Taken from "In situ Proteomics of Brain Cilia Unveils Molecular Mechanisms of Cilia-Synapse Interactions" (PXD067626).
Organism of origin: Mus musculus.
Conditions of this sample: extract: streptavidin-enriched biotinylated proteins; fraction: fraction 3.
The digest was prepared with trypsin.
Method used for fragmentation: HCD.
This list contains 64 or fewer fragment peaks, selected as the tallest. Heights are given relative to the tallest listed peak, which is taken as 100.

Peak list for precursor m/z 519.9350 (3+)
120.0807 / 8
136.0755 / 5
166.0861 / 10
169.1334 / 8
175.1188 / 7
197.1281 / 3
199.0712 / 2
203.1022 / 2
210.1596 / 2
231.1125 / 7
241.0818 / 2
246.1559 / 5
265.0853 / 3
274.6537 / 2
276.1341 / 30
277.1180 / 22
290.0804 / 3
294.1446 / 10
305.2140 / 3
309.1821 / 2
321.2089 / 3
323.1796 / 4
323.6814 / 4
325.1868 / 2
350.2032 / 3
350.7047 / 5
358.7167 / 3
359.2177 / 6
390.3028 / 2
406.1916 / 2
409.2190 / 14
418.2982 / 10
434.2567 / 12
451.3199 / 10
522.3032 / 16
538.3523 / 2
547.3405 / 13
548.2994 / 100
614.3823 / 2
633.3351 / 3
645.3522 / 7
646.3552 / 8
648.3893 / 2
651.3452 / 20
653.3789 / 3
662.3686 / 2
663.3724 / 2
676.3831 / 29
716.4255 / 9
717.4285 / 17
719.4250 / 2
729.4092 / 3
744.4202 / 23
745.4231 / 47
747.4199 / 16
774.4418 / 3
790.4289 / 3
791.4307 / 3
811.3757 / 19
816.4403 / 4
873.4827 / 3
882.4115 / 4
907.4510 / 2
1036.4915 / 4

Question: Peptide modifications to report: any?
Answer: Yes, it carries a TMTpro tag on the N-terminus and carbamidomethylation on C5.

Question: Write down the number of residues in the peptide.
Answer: It has 10 residues.

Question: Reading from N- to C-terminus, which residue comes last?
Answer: It is arginine (R).

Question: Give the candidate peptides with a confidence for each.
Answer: (tmtpro)-IEEAC(cam)EIYAR, confident, 99%

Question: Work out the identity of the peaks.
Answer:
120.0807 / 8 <?>
136.0755 / 5 <imm. Y>
166.0861 / 10 <?>
169.1334 / 8 <?>
175.1188 / 7 <y(1)>
197.1281 / 3 <?>
199.0712 / 2 <?>
203.1022 / 2 <?>
210.1596 / 2 <?>
231.1125 / 7 <?>
241.0818 / 2 <?>
246.1559 / 5 <y(2)>
265.0853 / 3 <?>
274.6537 / 2 <?>
276.1341 / 30 <?>
277.1180 / 22 <?>
290.0804 / 3 <?>
294.1446 / 10 <?>
305.2140 / 3 <cleaved tag>
309.1821 / 2 <?>
321.2089 / 3 <?>
323.1796 / 4 <?>
323.6814 / 4 <?>
325.1868 / 2 <?>
350.2032 / 3 <?>
350.7047 / 5 <?>
358.7167 / 3 <?>
359.2177 / 6 <?>
390.3028 / 2 <a(1)>
406.1916 / 2 <y(6)^2>
409.2190 / 14 <y(3)>
418.2982 / 10 <b(1)>
434.2567 / 12 <?>
451.3199 / 10 <?>
522.3032 / 16 <y(4)>
538.3523 / 2 <?>
547.3405 / 13 <b(2)>
548.2994 / 100 <?>
614.3823 / 2 <?>
633.3351 / 3 <y(5)-H2O>
645.3522 / 7 <?>
646.3552 / 8 <?>
648.3893 / 2 <a(3)>
651.3452 / 20 <y(5)>
653.3789 / 3 <?>
662.3686 / 2 <?>
663.3724 / 2 <?>
676.3831 / 29 <b(3)>
716.4255 / 9 <?>
717.4285 / 17 <?>
719.4250 / 2 <a(4)>
729.4092 / 3 <b(4)-H2O>
744.4202 / 23 <?>
745.4231 / 47 <?>
747.4199 / 16 <b(4)>
774.4418 / 3 <?>
790.4289 / 3 <?>
791.4307 / 3 <?>
811.3757 / 19 <y(6)>
816.4403 / 4 <?>
873.4827 / 3 <?>
882.4115 / 4 <y(7)>
907.4510 / 2 <b(5)>
1036.4915 / 4 <b(6)>

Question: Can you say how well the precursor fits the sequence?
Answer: Calculated m/z: 519.9349; error: +0.2 ppm.

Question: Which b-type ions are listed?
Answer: b1, b2, b3, b4, b5 and b6.

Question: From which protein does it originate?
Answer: Alpha-soluble NSF attachment protein (Napa, Q9DB05), residues 38 to 47.